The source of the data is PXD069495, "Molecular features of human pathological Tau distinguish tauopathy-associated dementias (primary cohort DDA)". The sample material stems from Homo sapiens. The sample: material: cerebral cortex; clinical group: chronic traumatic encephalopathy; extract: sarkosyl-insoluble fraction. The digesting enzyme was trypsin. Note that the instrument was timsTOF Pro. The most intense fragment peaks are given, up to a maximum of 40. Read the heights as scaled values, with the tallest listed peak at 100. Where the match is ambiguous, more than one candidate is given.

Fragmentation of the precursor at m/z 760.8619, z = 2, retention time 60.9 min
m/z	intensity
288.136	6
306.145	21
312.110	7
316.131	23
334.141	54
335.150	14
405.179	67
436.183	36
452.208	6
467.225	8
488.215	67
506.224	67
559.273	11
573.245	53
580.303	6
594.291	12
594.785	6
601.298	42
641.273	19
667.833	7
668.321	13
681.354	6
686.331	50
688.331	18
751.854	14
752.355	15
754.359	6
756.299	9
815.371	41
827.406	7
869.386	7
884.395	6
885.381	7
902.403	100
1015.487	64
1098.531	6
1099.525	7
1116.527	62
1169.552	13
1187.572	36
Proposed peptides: {"(fo)-GTFATLSELHC(pam)DK": "90%"}
Elemental formula: C65H101N17O23S
Calculated monoisotopic mass: 1519.6977 Da
Error: +7.6 ppm
Matched intensity: 90%
Bonds covered: 9 of 12
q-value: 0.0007
From protein: Hemoglobin subunit beta (HBB, P68871)
Location: 84-96
Precursor neutral mass: 1519.709 Da
Interpreted peaks:
ion	m/z
y7	902.403
b4	405.179
b5-H2O	488.215
b5	506.224
y8	1015.487
y9	1116.527
b3	334.141
y4	573.245
y5	686.331
b6-H2O	601.298
y6	815.371
y3	436.183
y10	1187.572
b3-H2O	316.131
a3	306.145
b7-H2O	688.331
prec-NH3(2+)	752.355
prec-H2O(2+)	751.854
y10-H2O	1169.552
y5-H2O	668.321
y10(2+)	594.291
internal SELH	467.225
internal HC(pam)	312.110
y11(2+)	667.833
y9-NH3	1099.525
y7-NH3	885.381
y9-H2O	1098.531
y7-H2O	884.395